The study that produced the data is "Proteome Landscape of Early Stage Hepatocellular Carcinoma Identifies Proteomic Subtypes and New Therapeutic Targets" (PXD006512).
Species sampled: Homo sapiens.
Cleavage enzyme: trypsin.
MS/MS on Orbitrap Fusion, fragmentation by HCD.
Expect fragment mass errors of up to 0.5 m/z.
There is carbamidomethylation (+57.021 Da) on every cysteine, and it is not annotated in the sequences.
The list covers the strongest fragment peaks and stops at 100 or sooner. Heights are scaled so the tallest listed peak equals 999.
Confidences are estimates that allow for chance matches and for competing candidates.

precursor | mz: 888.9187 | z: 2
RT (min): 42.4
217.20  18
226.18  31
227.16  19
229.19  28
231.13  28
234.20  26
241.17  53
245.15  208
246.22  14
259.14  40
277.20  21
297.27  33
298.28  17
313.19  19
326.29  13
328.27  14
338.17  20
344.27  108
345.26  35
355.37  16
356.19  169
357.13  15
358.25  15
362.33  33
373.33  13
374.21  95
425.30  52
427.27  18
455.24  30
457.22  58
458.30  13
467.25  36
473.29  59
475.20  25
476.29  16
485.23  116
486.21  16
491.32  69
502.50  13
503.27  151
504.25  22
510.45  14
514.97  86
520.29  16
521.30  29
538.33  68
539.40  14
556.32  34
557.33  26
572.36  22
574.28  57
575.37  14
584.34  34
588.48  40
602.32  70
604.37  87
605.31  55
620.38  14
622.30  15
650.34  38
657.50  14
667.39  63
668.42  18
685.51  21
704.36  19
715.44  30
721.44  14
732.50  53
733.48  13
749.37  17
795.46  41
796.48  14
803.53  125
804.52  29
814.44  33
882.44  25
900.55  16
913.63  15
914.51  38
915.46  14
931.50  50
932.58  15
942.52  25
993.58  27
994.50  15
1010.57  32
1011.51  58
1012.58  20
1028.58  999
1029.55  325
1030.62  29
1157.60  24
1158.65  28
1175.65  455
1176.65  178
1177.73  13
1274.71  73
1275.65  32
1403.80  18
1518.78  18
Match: EEDEVFPQAQLEQSK
Confidence: 0.99
Other candidates: -
Monoisotopic mass: 1775.8214 Da | Species: Homo sapiens | Observed mass: 1775.823 Da
Annotation: 231.13 -> a2, 234.20 -> y2, 241.17 -> b2-H2O, 259.14 -> b2, 344.27 -> y3-H2O, 356.19 -> b3-H2O, 357.13 -> b3-H2O M+1, 362.33 -> y3, 374.21 -> b3, 473.29 -> y4-H2O, 475.20 -> a4, 485.23 -> b4-H2O, 486.21 -> b4-H2O M+1, 491.32 -> y4, 503.27 -> b4, 504.25 -> b4 M+1, 514.97 -> y9^2, 574.28 -> a5, 584.34 -> b5-H2O, 588.48 -> y10^2, 602.32 -> b5, 604.37 -> y5, 715.44 -> y6-NH3, 732.50 -> y6, 733.48 -> y6 M+1, 803.53 -> y7, 804.52 -> y7 M+1, 914.51 -> y8-NH3, 915.46 -> y8-NH3 M+1, 931.50 -> y8, 932.58 -> y8 M+1, 1010.57 -> y9-H2O, 1011.51 -> y9-NH3, 1012.58 -> y9-NH3 M+1, 1028.58 -> y9, 1029.55 -> y9 M+1, 1157.60 -> y10-H2O, 1158.65 -> y10-NH3, 1175.65 -> y10, 1176.65 -> y10 M+1, 1274.71 -> y11, 1275.65 -> y11 M+1